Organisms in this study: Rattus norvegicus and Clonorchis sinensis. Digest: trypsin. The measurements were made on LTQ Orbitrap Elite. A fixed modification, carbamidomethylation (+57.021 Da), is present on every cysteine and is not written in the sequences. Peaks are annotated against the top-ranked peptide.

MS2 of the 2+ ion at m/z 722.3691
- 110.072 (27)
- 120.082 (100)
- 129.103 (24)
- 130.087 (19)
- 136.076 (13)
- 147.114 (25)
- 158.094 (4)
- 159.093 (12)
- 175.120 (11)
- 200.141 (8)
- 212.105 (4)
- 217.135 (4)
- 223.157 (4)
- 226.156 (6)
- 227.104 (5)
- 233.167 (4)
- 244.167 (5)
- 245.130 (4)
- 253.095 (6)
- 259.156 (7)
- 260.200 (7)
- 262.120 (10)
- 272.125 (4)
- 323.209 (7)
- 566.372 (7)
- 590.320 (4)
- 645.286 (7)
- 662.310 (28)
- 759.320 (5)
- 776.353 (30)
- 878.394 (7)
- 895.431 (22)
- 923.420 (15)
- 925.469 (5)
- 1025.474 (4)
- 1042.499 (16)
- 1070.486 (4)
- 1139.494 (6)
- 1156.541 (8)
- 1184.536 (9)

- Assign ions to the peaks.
  F immonium at 120.082, y1-H2O at 129.103, y1-NH3 at 130.087, y1 at 147.114, W immonium at 159.093, y2 at 260.200, internal NF at 262.120, b5-NH3 at 645.286, b5 at 662.310, b6-NH3 at 759.320, b6 at 776.353, a7 at 895.431, b7 at 923.420, a8 at 1042.499, b8 at 1070.486, a9 at 1156.541, b9 at 1184.536

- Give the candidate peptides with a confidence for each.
  * RFWGDNFFNIK: 0.99